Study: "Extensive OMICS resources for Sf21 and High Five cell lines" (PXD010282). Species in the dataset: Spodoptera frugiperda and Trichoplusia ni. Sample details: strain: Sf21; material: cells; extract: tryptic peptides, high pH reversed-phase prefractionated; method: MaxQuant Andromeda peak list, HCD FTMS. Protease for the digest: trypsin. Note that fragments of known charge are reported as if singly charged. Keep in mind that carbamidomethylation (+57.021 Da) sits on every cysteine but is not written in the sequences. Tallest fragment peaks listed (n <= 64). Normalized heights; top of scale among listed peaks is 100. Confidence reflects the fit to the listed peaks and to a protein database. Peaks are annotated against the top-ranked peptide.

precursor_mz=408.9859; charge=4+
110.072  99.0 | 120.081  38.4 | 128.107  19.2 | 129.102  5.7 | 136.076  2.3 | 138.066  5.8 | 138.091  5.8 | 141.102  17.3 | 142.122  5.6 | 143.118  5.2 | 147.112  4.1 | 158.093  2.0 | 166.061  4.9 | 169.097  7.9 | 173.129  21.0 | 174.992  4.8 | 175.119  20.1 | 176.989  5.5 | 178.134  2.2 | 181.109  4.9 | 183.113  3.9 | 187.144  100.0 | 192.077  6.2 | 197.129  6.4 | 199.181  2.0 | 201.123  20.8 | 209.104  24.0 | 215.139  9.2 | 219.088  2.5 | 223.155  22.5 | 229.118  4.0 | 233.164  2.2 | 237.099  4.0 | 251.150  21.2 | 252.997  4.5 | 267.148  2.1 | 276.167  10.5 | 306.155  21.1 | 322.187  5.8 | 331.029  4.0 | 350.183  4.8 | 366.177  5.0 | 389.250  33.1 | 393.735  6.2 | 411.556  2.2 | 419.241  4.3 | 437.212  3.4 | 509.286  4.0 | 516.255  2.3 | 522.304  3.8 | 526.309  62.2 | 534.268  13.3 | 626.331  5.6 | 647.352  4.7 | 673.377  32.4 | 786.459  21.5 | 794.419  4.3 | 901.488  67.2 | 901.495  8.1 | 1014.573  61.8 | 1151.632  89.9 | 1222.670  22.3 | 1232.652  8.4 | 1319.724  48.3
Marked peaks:
175.12 → y(1)
276.17 → y(2)
389.25 → y(3)
526.31 → y(4)
673.38 → y(5)
786.46 → y(6)
393.74 → y(6)(2+)
901.49 → y(7)
1014.57 → y(8)
1151.63 → y(9)
1222.67 → y(10)
1319.72 → y(11)
201.12 → b(2)
158.09 → y(1)-17
509.29 → y(4)-17
183.11 → b(2)-18
173.13 → a(2)
141.10 → int PA-28
169.10 → int PA
181.11 → int AH-28
187.14 → int TI-28
197.13 → int TI-18
209.10 → int AH
215.14 → int TI
223.16 → int HI-28
229.12 → int ID
251.15 → int HI
306.16 → int PAH
322.19 → int AHI
366.18 → int HID
419.24 → int IPAH
437.21 → int AHID
534.27 → int PAHID
647.35 → int PAHIDI
110.07 → H immonium
120.08 → F immonium
Ranking:
* VTIPAHIDIFHLTR | very strong, 99%
Precursor mass error: -0.2 ppm; Backbone bonds with an ion: 12 of 13; Precursor neutral mass: 1631.914 Da